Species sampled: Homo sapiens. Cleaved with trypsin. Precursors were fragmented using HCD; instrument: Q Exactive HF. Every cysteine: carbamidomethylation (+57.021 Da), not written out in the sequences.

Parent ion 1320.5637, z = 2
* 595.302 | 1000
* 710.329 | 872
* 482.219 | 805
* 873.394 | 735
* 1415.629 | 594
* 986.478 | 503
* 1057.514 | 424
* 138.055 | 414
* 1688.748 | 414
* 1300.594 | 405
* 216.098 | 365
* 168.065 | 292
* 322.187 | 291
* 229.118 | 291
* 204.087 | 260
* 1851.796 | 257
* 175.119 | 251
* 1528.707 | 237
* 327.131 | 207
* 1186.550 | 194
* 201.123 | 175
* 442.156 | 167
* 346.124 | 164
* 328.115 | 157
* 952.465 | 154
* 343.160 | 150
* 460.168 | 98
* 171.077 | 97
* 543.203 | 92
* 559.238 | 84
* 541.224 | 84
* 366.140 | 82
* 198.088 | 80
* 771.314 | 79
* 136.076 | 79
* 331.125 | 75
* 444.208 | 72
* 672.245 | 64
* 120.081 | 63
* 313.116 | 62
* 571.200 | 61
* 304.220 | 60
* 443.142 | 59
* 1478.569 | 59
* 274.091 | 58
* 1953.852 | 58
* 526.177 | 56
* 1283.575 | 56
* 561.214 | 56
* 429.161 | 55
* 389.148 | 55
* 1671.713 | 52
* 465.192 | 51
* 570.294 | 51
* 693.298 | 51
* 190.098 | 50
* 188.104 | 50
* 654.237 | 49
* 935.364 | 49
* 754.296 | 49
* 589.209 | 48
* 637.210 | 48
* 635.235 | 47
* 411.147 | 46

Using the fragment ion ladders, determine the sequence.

From precursor m/z 1320.5637 and charge 2+, the neutral mass comes to 2639.113 Da.

From the C-terminus, the y series, with water plus one proton (19.018) as its origin:
y1 175.119: +156.101 = R
y2 322.187: +147.068 = F
y3 482.219: +160.032 = C(+57.02)
y4 595.302: +113.083 = L/I
y5 710.329: +115.027 = D
y6 873.394: +163.065 = Y
y7 986.478: +113.084 = L/I
y8 1057.514: +71.036 = A
y9 1186.550: +129.036 = E
y10 1300.594: +114.044 = N
y11 1415.629: +115.035 = D
y12 1528.707: +113.078 = L/I
y13 1688.748: +160.041 = C(+57.02)
y14 1851.796: +163.048 = Y
How far from the last y ion to MH+? 788.32 = residues not identified by this step

Start at 1.007 (a proton) and follow the b series from the N-terminus:
b2 229.118: +228.111 = a gap, perhaps D + L/I, or E + V, or M + P
b3 343.160: +114.042 = N
b4 444.208: +101.048 = T
b5 559.238: +115.030 = D

Between the cleavages of b 559.238 and y 1851.796, by the precursor mass: 230.09 = a gap, perhaps E + T, or M + V

From these steps alone: (228.111 Da)NTD(230.09 Da)YCLDNEALYDLCFR. L stands for leucine or isoleucine, which have the same mass.

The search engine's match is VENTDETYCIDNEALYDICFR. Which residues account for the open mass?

228.111 Da is VE, whose residues add up to 228.111.
230.09 Da is ET, whose residues add up to 230.090.
The peptide's calculated mass is 2639.116 Da.

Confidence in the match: 0.99
Peaks accounted for: y_1 175.119; y_2 322.187; y_3 482.219; y_4 595.302; y_5 710.329; y_6 873.394; y_7 986.478; y_8 1057.514; y_9 1186.550; y_10 1300.594; y_11 1415.629; y_12 1528.707; y_13 1688.748; y_14 1851.796; b_2 229.118; b_3 343.160; b_4 444.208; b_5 559.238; y_3-NH3 465.192; y_5-NH3 693.298; y_10-NH3 1283.575; y_13-NH3 1671.713; b_5-H2O 541.224; b_7-H2O 771.314; b_8-NH3 935.364; a_2 201.123; int(NT-CO) 188.104; int(NT-H2O) 198.088; int(NT) 216.098; int(NTD-H2O) 313.116; int(TDE-H2O) 328.115; int(NTD) 331.125; int(TDE) 346.124; int(CID) 389.148; int(ENTD) 460.168; imm. F 120.081; imm. Y 136.076